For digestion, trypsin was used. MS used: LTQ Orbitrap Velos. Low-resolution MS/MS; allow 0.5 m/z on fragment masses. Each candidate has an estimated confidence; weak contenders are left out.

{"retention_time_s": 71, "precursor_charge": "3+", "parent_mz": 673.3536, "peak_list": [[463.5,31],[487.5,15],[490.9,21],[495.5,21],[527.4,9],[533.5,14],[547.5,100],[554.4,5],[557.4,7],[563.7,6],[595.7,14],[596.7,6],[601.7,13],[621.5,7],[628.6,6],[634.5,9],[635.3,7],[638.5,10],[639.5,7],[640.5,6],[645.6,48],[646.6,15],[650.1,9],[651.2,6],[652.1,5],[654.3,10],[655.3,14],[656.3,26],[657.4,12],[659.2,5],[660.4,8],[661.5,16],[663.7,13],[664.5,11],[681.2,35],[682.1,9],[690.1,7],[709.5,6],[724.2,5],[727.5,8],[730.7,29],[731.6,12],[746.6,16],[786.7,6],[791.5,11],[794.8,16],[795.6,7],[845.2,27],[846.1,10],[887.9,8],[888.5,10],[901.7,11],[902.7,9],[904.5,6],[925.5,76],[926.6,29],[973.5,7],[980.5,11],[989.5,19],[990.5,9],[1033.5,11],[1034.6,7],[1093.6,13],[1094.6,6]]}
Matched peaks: 527.4 = y4 | 925.5 = y8 | 463.5 = y8^2+ | 980.5 = b12 | 490.9 = b12^2+ | 1093.6 = b13 +I | 547.5 = b13^2+ | 595.7 = b14^2+ +P | 690.1 = b16^2+ +GM | 746.6 = b17^2+ +L | 791.5 = b9-H2O | 926.6 = y8 13C | 1094.6 = b13 13C
Possible identities:
#1 RAEAAPAAAGGGIPGMLPWPK (90%)
Modifications: none
Calculated mass: 2017.0568 Da
Matched intensity: 36%
Cleavages seen: 5 of 20
Observed mass: 2017.039 Da